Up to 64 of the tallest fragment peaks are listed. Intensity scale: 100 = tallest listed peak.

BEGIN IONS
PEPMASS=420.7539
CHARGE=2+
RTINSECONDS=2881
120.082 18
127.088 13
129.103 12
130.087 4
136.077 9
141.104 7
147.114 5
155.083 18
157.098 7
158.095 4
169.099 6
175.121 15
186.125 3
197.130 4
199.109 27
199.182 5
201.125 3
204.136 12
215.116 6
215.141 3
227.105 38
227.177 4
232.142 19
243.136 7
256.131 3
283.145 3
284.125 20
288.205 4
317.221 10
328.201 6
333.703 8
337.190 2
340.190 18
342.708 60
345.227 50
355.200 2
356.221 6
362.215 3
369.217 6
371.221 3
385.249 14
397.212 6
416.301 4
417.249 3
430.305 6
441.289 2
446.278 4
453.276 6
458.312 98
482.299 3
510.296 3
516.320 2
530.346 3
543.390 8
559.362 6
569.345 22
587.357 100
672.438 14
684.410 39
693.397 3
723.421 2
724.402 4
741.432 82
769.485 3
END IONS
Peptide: VGPEILGR, probability 99%
Mods: none; Chemical formula: C37H65N11O11; Calculated monoisotopic mass: 839.4865 Da; Precursor error: +8.0 ppm; Precursor neutral mass: 839.493 Da
Assigned peaks: 127.088 -> int. GP-CO; 129.103 -> a2; 155.083 -> int. GP; 157.098 -> b2; 158.095 -> y1-NH3; 175.121 -> y1; 199.109 -> int. PE-CO; 199.182 -> int. IL-CO; 215.116 -> y2-NH3; 215.141 -> int. EI-CO; 227.105 -> int. PE; 227.177 -> int. IL; 232.142 -> y2; 243.136 -> int. EI; 284.125 -> int. GPE; 328.201 -> y3-NH3; 333.703 -> y6-H2O++; 340.190 -> int. PEI; 342.708 -> y6++; 345.227 -> y3; 356.221 -> int. EIL; 362.215 -> y7-H2O++; 371.221 -> y7++; 397.212 -> int. GPEI; 441.289 -> y4-NH3; 453.276 -> int. PEIL; 458.312 -> y4; 510.296 -> int. PEILG; 569.345 -> y5-H2O; 587.357 -> y5; 684.410 -> y6; 723.421 -> y7-H2O; 724.402 -> y7-NH3; 741.432 -> y7

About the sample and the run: Digested with trypsin. The spectra come from Orbitrap Fusion Lumos, and fragmentation was by HCD.